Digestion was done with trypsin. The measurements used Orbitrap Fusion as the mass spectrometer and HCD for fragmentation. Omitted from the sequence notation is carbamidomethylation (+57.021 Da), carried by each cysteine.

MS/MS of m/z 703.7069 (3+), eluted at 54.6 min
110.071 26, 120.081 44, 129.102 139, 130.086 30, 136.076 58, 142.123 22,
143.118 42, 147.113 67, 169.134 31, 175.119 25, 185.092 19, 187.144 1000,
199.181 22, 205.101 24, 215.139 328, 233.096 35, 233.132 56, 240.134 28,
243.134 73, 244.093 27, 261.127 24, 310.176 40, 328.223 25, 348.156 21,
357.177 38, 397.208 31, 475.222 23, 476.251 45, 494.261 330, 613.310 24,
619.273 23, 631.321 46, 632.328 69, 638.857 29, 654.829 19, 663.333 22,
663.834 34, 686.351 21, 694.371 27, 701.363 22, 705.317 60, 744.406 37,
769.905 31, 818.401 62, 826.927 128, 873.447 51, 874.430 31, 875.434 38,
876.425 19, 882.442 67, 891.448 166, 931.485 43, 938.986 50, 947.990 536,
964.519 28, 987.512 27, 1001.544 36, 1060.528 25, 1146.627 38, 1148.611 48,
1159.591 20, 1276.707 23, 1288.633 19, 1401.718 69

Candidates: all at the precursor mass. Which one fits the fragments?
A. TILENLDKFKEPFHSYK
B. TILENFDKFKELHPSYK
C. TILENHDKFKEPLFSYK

B; TILENFDKFKELHPSYK. b and y ion matches: 9 for A, 17 for B and 12 for C.

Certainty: very high, 99%
Fragment annotation: 187.144 is a2, 947.990 is y15^2+, 494.261 is y4, 215.139 is b2, 891.448 is y14^2+, 129.102 is y1-H2O, 826.927 is y13^2+, 243.134 is internal-LE, 632.328 is y15^3+, 882.442 is y14-H2O^2+, 147.113 is y1, 136.076 is imm Y, 873.447 is y7, 938.986 is y15-H2O^2+, 1148.611 is y9, 631.321 is y5, 476.251 is y4-H2O, 120.081 is imm F, 310.176 is y2, 357.177 is internal-LEN, 744.406 is y6, 1001.544 is y8, 769.905 is y12^2+, 397.208 is y3, 130.086 is y1-NH3, 638.857 is y10^2+, 244.093 is internal-EN, 110.071 is imm H, 328.223 is b3, 613.310 is y5-H2O, 1276.707 is y10, 348.156 is internal-PSY, 185.092 is internal-PS